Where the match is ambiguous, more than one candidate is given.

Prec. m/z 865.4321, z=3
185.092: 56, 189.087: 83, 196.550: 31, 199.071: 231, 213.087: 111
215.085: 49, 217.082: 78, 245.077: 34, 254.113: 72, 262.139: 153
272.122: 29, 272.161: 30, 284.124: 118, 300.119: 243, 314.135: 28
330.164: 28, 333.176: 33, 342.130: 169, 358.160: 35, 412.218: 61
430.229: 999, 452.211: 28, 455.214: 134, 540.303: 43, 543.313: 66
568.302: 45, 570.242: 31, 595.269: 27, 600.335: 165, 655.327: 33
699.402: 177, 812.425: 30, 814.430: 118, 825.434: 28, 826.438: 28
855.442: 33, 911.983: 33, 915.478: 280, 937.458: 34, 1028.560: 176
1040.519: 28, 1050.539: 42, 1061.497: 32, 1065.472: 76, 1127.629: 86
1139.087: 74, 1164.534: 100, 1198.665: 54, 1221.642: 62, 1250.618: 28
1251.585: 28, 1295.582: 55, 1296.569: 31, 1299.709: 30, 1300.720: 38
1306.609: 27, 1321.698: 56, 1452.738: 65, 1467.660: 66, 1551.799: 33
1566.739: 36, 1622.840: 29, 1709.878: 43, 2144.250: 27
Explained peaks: none
Ranking: no confident match

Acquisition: Organism: Sparus aurata. Recorded for this sample: material: liver; trial: hypoxia; time: 48 h. enzyme=trypsin. The experiment used Q Exactive as its mass spectrometer.